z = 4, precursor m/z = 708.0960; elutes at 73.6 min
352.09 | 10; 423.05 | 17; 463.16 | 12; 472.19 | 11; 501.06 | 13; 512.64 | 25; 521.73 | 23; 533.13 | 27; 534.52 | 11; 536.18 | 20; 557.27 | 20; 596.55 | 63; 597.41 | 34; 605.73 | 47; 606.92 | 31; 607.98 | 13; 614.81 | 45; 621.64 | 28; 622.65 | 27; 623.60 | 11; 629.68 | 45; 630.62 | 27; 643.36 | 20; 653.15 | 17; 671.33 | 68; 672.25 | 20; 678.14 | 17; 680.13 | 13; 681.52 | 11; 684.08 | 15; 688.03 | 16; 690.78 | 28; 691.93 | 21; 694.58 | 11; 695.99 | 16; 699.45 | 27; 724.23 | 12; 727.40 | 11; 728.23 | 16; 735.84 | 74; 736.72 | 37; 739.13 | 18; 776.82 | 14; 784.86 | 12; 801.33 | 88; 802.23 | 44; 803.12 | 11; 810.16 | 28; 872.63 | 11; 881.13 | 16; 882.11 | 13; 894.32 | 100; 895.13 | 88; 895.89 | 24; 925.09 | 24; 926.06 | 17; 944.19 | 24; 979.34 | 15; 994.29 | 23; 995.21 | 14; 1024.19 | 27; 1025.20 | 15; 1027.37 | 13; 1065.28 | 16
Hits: {"EGKPM[Oxidation]AELAVWMEVEAHQFEPVASK": "very strong"}
Modified residues: oxidation on M5
Calculated mass: 2828.3513 Da
Precursor mass error: +1.3 ppm
Bond coverage: 4 of 24
Order not fixed by the main ion series: E1-A9, V10-W11, V14-K25
Peak identities: 894.32 y(15)(2+) or b(16)(2+) | 801.33 y(14)(2+) | 735.84 y(13)(2+) | 671.33 y(12)(2+) | 614.81 b(11)(2+) | 629.68 y(16)(3+) | 944.19 y(16)(2+) | 521.73 b(10)(2+) or y(9)(2+) | 472.19 b(9)(2+)

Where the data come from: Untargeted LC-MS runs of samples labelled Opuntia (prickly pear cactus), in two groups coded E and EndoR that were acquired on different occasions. Protein cleavage by trypsin. Fragmentation type: CID. MS2 resolution: low (0.5 m/z tolerance).